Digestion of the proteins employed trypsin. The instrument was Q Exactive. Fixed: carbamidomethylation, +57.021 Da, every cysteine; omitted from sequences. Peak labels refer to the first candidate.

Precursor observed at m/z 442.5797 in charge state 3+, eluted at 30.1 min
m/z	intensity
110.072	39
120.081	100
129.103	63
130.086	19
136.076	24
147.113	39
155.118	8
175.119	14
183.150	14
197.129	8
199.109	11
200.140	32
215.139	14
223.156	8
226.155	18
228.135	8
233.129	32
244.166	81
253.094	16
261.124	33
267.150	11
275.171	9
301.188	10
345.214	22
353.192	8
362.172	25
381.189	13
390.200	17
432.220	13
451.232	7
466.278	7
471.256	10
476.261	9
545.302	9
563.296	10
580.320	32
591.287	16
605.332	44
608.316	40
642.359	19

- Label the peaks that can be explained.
  147.113 is y1 +K; 244.166 is y2 +P; 345.214 is y3 +T; 605.332 is y5 +PY; 228.135 is b2 +NL; 471.256 is b4 +KD; 608.316 is b5 +H; 129.103 is y1-H2O; 130.086 is y1-NH3; 226.155 is y2-H2O; 591.287 is b5-NH3; 200.140 is a2; 580.320 is a5; 199.109 is internal-TP; 233.129 is internal-PY-CO; 253.094 is internal-DH; 261.124 is internal-PY; 362.172 is internal-PYT; 381.189 is internal-KDH; 110.072 is imm(H); 136.076 is imm(Y)

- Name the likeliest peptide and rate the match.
  NLKDHIPYTPK (prob. 0.99)

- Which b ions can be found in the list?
  b2, b4 and b5.

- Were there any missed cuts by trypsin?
  1 found, after K3.